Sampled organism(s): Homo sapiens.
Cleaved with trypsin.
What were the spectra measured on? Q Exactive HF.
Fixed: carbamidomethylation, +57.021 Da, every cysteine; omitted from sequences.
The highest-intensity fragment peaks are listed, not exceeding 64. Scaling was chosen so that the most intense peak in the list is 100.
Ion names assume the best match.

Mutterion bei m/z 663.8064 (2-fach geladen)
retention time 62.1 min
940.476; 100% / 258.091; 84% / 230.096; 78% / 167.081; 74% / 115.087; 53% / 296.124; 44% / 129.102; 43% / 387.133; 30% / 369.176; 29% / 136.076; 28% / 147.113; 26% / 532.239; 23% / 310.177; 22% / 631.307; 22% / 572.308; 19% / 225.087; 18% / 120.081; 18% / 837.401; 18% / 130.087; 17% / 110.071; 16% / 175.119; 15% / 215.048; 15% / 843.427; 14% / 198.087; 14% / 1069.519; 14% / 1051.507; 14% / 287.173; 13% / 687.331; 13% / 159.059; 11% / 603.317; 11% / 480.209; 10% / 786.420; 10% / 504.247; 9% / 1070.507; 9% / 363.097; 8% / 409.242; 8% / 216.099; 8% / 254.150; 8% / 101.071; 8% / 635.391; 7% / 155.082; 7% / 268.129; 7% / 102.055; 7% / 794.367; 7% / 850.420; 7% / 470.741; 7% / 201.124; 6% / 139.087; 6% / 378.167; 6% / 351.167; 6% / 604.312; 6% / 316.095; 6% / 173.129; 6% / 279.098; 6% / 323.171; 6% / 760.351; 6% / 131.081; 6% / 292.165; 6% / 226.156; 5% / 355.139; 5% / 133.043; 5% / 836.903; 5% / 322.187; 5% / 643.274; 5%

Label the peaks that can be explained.
| m/z | ion |
|---|---|
| 102.055 | Imm-E |
| 129.102 | y1-H2O |
| 130.087 | y1-NH3 |
| 133.043 | Imm-C(cam) |
| 136.076 | Imm-Y |
| 147.113 | y1 |
| 155.082 | int. PG |
| 230.096 | a2 |
| 254.150 | int. PGV |
| 258.091 | b2 |
| 279.098 | int. DY |
| 292.165 | y2-H2O |
| 310.177 | y2 |
| 369.176 | int. PGVD |
| 378.167 | int. VDY |
| 387.133 | b3 |
| 409.242 | y3 |
| 470.741 | y8^2 |
| 532.239 | int. PGVDY |
| 572.308 | y4 |
| 631.307 | int. PGVDYV |
| 687.331 | y5 |
| 843.427 | y7 |
| 940.476 | y8 |
| 1051.507 | y9-H2O |
| 1069.519 | y9 |

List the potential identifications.
[Delta:H(2)C(2)]-ACEPGVDYVYK (very likely)

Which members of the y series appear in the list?
y1, y2, y3, y4, y5, y7, y8 and y9.

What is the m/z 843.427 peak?
m/z 843.427 = y7; the last 7 residues (GVDYVYK), charge 1+.

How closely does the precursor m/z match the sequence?
The theoretical m/z is 663.8054, which gives an error of +1.6 ppm.

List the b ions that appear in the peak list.
b2 and b3.